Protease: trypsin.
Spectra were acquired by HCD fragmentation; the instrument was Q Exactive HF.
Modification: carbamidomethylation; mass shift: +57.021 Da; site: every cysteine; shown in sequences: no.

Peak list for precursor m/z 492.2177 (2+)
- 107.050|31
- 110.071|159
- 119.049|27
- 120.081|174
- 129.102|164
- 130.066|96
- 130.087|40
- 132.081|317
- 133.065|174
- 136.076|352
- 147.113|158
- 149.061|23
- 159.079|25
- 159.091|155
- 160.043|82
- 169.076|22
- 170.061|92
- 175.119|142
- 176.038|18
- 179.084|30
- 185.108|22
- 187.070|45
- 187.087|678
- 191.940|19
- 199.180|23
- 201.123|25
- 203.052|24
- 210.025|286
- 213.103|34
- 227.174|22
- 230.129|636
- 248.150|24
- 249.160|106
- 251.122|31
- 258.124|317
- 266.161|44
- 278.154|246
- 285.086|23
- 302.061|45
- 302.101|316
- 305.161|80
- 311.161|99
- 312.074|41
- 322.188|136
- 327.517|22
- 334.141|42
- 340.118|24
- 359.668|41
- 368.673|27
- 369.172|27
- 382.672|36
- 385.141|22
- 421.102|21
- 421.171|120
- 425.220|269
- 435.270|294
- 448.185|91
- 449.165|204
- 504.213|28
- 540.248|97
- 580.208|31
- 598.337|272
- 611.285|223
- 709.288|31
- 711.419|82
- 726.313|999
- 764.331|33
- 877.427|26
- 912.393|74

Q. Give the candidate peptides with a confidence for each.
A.
1. AWDADFMK (near certain)

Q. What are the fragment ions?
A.
120.081 Imm-F
129.102 y1-H2O
130.087 y1-NH3
147.113 y1
159.091 Imm-W
187.070 internal DA
230.129 a2
258.124 b2
278.154 y2
334.141 internal ADF
425.220 y3
448.185 y7-NH3^2+
449.165 internal DADF
540.248 y4
611.285 y5
709.288 y6-NH3
726.313 y6
912.393 y7

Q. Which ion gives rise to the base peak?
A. Peak m/z 726.313 -> y6: the last 6 residues (DADFMK), charge 1+.

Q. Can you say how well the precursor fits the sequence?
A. Using the theoretical m/z of 492.2182, one obtains an error of -1.0 ppm.

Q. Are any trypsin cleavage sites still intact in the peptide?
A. Missed sites: 0.